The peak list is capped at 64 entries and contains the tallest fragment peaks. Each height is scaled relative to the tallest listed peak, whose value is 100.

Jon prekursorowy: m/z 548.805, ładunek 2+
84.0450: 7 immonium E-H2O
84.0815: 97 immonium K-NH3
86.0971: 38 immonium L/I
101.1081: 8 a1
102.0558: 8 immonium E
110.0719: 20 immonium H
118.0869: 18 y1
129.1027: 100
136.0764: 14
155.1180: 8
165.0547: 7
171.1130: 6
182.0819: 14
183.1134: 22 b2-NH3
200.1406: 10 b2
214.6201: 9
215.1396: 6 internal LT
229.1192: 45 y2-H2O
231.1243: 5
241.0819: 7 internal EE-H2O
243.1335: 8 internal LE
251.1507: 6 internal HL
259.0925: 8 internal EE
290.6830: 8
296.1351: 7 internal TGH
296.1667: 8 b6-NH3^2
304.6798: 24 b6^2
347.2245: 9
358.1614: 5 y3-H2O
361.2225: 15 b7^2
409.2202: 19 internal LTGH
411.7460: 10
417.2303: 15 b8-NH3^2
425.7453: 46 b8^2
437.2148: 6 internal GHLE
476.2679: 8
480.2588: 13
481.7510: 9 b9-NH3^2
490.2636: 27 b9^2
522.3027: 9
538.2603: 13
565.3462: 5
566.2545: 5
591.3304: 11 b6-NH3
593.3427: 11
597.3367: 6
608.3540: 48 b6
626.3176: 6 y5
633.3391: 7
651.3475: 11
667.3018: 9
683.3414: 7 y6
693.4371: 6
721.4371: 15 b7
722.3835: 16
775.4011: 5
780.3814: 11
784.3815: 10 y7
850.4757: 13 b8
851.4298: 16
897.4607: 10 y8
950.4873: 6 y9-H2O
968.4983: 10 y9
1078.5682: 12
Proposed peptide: KALTGHLEEV
ID confidence: 0.99
Modified residues: none
Calculated mass: 1095.5924 Da
Share of listed intensity explained: 64%
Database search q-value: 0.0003
Protein: Annexin A1 (ANXA1, P04083)
Location: 98-107
Neutral mass: 1095.595 Da

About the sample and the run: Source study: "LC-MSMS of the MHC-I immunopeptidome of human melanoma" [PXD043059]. Organism: Homo sapiens. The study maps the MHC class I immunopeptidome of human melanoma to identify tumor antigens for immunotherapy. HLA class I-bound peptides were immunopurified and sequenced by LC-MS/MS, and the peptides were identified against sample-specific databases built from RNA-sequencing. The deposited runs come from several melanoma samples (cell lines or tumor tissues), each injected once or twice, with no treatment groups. Recorded for this sample: extract: MHC class I immunoprecipitated peptides. No enzymatic digestion preceded the measurement of these peptides. Which instrument? orbitrap.